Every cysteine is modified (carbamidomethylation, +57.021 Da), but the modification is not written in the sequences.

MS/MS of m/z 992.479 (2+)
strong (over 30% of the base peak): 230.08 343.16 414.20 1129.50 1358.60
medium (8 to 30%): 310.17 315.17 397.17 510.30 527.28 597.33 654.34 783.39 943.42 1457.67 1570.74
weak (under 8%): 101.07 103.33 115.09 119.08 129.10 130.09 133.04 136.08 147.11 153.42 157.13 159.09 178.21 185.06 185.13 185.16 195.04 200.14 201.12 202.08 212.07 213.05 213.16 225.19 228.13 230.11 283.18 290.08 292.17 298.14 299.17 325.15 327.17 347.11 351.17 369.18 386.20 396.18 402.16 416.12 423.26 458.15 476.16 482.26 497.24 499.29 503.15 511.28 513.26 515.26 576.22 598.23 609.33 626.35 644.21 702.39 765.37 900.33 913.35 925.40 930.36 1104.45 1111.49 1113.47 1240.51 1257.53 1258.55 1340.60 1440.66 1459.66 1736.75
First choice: DNLAIVTQWCEGSSLYK - 99%
PTMs: only the fixed ones
Share of listed intensity explained: 84%
Bonds covered: 13 of 16
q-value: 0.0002
Precursor neutral mass: 1982.943 Da
Residues whose order the peaks leave open: D1-N2, T7-Q8
Fragment assignments: b(3) = 343.16; b(2) = 230.08; b(4) = 414.20; y(11) = 1358.60; y(9) = 1129.50; y(12) = 1457.67; y(8) = 943.42; y(6) = 654.34; y(2) = 310.17; b(5) = 527.28; b(4)-NH3 = 397.17; y(7) = 783.39; a(3) = 315.17; y(5) = 597.33; b(2)-H2O = 212.07; y(1)-H2O = 129.10; b(2)-NH3 = 213.05; int(LA) = 185.13; y(1) = 147.11; a(2) = 202.08; int(NL) = 228.13; a(5) = 499.29; b(3)-H2O = 325.15; y(3) = 423.26; imm(W) = 159.09; y(9)-H2O = 1111.49; int(TQ) = 230.11; int(LA-CO) = 157.13; int(WCE-H2O) = 458.15; int(VT) = 201.12; imm(Y) = 136.08; y(7)-H2O = 765.37; int(NLA) = 299.17; int(WCE) = 476.16; a(4) = 386.20; int(CE) = 290.08; int(IV-CO) = 185.16; int(NL-CO) = 200.14; b(6)-NH3 = 609.33; int(IV) = 213.16; y(11)-H2O = 1340.60; y(1)-NH3 = 130.09; int(VTQW) = 515.26; b(6) = 626.35; b(4)-H2O = 396.18; int(TQWC) = 576.22; y(2)-H2O = 292.17; imm(C(cam)) = 133.04; imm(Q) = 101.07

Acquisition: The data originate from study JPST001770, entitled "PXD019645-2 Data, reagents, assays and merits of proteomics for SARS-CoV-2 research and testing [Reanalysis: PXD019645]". Peptides were generated by digestion with trypsin. Measured on Orbitrap Fusion Lumos.